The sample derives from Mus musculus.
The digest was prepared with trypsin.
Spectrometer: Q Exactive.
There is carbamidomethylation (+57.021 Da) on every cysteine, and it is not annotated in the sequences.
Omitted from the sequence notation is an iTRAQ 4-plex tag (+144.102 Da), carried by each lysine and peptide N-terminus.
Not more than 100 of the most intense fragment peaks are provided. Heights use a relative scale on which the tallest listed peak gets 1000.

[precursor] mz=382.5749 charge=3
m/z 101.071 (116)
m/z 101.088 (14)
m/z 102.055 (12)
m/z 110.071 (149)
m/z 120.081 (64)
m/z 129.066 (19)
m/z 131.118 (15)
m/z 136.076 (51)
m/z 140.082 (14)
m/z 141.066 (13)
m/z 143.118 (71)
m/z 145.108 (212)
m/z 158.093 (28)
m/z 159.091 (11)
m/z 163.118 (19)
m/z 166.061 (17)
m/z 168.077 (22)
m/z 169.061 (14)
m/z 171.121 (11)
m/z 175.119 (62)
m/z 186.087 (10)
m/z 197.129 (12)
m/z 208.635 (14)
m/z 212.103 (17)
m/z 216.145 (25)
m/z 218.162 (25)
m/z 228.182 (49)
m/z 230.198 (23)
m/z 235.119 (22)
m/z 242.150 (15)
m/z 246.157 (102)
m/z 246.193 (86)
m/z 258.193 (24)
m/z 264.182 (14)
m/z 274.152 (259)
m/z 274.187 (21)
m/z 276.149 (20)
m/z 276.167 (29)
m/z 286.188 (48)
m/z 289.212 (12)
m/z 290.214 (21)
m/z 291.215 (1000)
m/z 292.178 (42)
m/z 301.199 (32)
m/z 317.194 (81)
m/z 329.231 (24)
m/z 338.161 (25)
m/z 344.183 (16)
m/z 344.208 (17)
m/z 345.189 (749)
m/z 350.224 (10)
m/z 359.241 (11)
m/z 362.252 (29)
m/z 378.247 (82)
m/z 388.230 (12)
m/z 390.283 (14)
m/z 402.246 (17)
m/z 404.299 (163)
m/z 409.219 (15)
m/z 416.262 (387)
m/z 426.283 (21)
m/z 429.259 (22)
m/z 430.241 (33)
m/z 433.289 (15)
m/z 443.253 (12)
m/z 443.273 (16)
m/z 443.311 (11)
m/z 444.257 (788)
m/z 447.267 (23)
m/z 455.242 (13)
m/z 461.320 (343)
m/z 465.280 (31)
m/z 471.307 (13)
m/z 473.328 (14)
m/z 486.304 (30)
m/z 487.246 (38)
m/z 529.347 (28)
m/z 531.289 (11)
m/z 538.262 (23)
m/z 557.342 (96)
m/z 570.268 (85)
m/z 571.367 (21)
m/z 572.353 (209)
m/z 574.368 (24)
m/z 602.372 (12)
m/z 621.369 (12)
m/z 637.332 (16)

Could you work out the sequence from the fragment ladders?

Precursor m/z = 382.5749, charge = 3+, neutral mass = 1144.703 Da.

y series read C-terminus first; origin at water plus a proton (19.018):
y1 291.215: +272.197 = K(+144.10)
y2 404.299: +113.084 = L/I
y3 461.320: +57.021 = G
Step from the final y ion to the whole peptide (MH+): 684.39 = residues left unassigned

b series | from N-terminus | start H+ (1.007):
b1 274.152: +273.145 = E with the terminal +144.10
b2 345.189: +71.037 = A
b3 444.257: +99.068 = V
b4 557.342: +113.085 = L/I

Given the precursor mass, the b ion at 557.342 and the y ion at 461.320 break bonds that are 128.06 apart: Q

The matching peptide is EAVLQGLK; 1144.706 Da is its calculated mass. The masses do not tell L from I, so that choice is not read from the ladders.

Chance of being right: 0.99
Peak assignments: 291.22 (y1), 404.30 (y2), 461.32 (y3), 274.15 (b1), 345.19 (b2), 444.26 (b3), 557.34 (b4), 274.19 (y1-NH3), 443.31 (y3-H2O), 571.37 (y4-H2O), 572.35 (y4-NH3), 246.16 (a1), 317.19 (a2), 416.26 (a3), 529.35 (a4), 158.09 (internal QG-CO), 186.09 (internal QG), 242.15 (internal LQ), 101.07 (Imm-Q), 102.06 (Imm-E), 145.11 (cleaved tag)